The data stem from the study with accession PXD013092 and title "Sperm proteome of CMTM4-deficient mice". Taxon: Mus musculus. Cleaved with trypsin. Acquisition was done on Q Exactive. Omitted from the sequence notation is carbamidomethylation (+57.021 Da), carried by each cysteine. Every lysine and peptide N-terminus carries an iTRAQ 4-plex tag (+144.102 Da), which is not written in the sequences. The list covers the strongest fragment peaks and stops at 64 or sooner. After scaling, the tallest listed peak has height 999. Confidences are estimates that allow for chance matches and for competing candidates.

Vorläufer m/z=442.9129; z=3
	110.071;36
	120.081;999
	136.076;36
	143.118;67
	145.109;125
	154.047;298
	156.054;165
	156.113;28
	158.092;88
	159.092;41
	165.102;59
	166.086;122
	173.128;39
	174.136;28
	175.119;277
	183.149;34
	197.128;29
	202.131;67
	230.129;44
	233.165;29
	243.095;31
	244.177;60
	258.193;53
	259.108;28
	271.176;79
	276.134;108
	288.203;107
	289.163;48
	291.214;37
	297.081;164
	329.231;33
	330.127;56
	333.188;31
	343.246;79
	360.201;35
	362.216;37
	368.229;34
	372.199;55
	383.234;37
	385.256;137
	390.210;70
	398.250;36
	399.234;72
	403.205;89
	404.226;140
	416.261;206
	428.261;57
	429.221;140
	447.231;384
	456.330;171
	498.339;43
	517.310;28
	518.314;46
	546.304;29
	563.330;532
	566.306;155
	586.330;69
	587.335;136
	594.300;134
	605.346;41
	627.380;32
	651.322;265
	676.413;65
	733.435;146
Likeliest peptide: GSTGFGLFQIR, probability 0.99
Mods: only the fixed ones
Elemental formula: C58[13C]3H95N16[15N]O16
Monoisotopic mass: 1325.7214 Da
Intensity explained: 61%
Backbone bonds with an ion: 10 of 10
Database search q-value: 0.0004
Protein match: Lysozyme-like protein 4 (Lyzl4, Q9D925)
Residues: 69-79
Termini: one end was not made by the enzyme
Order not shown by the fragments: none
Fragment matches:
	110.071;36 <none>
	120.081;999 <immonium F>
	136.076;36 <none>
	143.118;67 <none>
	145.109;125 <cleaved tag>
	154.047;298 <none>
	156.054;165 <none>
	156.113;28 <none>
	158.092;88 <y1-NH3>
	159.092;41 <none>
	165.102;59 <none>
	166.086;122 <none>
	173.128;39 <none>
	174.136;28 <a1>
	175.119;277 <y1>
	183.149;34 <none>
	197.128;29 <none>
	202.131;67 <b1>
	230.129;44 <none>
	233.165;29 <none>
	243.095;31 <none>
	244.177;60 <none>
	258.193;53 <none>
	259.108;28 <none>
	271.176;79 <y2-NH3>
	276.134;108 <int(FQ)>
	288.203;107 <y2>
	289.163;48 <b2>
	291.214;37 <none>
	297.081;164 <none>
	329.231;33 <none>
	330.127;56 <none>
	333.188;31 <none>
	343.246;79 <none>
	360.201;35 <none>
	362.216;37 <a3>
	368.229;34 <none>
	372.199;55 <b3-H2O>
	383.234;37 <none>
	385.256;137 <none>
	390.210;70 <b3>
	398.250;36 <y3-H2O>
	399.234;72 <y3-NH3>
	403.205;89 <none>
	404.226;140 <none>
	416.261;206 <y3>
	428.261;57 <none>
	429.221;140 <b4-H2O>
	447.231;384 <b4>
	456.330;171 <none>
	498.339;43 <none>
	517.310;28 <none>
	518.314;46 <none>
	546.304;29 <y4-NH3>
	563.330;532 <y4>
	566.306;155 <a5>
	586.330;69 <none>
	587.335;136 <none>
	594.300;134 <b5>
	605.346;41 <none>
	627.380;32 <none>
	651.322;265 <b6>
	676.413;65 <y5>
	733.435;146 <y6>